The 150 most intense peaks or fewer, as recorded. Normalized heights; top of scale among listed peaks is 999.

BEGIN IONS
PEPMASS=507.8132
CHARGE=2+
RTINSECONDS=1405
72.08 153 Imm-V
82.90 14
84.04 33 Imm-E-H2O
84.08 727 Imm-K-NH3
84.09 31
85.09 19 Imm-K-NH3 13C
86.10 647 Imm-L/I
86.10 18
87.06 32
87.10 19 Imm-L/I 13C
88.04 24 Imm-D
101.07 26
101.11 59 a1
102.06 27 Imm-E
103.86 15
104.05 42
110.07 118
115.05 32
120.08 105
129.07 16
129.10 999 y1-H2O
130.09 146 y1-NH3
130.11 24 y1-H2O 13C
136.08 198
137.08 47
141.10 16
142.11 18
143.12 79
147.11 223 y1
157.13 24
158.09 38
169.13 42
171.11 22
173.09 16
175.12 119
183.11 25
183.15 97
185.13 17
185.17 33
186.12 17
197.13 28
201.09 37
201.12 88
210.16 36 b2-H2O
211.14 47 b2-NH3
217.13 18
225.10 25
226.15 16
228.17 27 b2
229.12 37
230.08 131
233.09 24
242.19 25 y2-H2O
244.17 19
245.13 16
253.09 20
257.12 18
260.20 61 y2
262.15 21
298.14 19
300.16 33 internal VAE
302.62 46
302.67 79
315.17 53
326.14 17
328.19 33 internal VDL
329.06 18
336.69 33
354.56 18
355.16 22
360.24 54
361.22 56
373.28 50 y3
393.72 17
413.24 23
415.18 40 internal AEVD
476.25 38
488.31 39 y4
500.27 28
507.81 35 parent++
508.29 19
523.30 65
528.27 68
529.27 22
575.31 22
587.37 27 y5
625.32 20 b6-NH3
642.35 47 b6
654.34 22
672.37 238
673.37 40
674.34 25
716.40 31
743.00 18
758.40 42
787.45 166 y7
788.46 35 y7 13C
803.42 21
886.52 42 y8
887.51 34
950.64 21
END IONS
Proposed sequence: KVAEVDLLK
Certainty: almost certain
Modified residues: none
Elemental formula: C46H83N11O14
Precursor mass error: -0.2 ppm
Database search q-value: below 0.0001
From protein: Lamin dm0 (EmuJ_000973500, A0A068YB74)
Organism: Echinococcus multilocularis
Precursor neutral mass: 1013.612 Da
Residues the ladder does not order: A3-E4

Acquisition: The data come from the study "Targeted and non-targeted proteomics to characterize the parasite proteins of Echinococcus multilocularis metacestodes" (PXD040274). Sample from Echinococcus multilocularis. The proteins had been digested by trypsin. Method used for fragmentation: HCD.